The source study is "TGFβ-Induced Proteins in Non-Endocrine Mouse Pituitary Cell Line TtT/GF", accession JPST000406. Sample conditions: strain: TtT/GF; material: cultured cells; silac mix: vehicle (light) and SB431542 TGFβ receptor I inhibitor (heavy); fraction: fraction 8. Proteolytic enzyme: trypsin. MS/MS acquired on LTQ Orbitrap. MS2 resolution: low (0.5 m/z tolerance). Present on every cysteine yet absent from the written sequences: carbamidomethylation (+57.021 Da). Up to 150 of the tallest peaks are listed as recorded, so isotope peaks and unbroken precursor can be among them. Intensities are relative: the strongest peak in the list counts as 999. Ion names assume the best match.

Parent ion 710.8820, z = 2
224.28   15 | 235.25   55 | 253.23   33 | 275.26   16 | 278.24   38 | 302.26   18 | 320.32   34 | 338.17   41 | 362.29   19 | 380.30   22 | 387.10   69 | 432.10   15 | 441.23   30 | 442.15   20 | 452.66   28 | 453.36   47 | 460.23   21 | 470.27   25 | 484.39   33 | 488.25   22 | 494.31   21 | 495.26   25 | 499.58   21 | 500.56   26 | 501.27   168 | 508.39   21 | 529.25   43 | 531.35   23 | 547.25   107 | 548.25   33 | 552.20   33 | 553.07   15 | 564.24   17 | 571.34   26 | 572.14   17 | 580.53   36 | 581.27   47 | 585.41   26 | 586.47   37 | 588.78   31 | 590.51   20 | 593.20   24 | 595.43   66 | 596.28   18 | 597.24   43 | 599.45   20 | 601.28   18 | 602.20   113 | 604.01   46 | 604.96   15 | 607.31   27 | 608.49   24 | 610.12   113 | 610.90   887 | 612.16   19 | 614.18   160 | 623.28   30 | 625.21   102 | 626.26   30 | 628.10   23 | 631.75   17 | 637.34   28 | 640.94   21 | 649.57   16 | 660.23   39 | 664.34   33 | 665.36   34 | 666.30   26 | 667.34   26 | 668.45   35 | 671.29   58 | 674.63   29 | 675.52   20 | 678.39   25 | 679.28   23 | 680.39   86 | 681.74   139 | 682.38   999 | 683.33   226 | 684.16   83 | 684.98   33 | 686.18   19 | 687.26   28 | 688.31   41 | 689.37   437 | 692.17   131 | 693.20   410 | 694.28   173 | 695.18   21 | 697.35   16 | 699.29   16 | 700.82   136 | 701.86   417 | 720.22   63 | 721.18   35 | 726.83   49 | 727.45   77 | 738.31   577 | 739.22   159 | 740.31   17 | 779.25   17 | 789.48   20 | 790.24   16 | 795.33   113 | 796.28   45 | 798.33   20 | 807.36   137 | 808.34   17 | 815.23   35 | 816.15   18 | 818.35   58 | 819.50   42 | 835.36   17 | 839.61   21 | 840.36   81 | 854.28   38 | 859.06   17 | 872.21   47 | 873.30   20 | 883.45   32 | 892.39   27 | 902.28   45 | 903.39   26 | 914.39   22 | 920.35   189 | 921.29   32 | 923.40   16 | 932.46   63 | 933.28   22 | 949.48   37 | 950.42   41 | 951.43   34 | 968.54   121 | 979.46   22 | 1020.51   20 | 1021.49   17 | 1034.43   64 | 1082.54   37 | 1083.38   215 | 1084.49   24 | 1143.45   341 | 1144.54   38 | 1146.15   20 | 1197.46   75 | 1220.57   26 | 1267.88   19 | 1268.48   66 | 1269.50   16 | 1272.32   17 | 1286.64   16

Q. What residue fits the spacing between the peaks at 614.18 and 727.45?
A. Difference 113.27, in line with leucine or isoleucine (L/I) (residue mass 113.08).

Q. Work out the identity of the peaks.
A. y3 387.10, y4 501.27, y5 614.18, y6 727.45, y7 840.36, y8 968.54, y9 1083.38, y10 1220.57, y10(2+) 610.90, b3 338.17, b5 581.27, b6 694.28, b7 807.36, b8 920.35, b9 1034.43, b10 1197.46, b11 1268.48, y5-NH3 597.24, parent-H2O(2+) 701.86, b6+i 695.18, b7+i 808.34, b8+i 921.29, y9+i 1084.49, b11+i 1269.50

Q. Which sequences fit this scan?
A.
- AEHDQLLLNYAK[Label:13C(6)] (almost certain)

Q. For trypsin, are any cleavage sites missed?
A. Zero missed sites.

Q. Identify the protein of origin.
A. Lamin-B1 (Lmnb1, P14733), residues 113 to 124.

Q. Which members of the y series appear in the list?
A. y3, y4, y5, y6, y7, y8, y9 and y10.

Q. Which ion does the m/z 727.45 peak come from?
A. The m/z 727.45 peak is y6, meaning the last 6 residues (LLNYAK), charge 1+.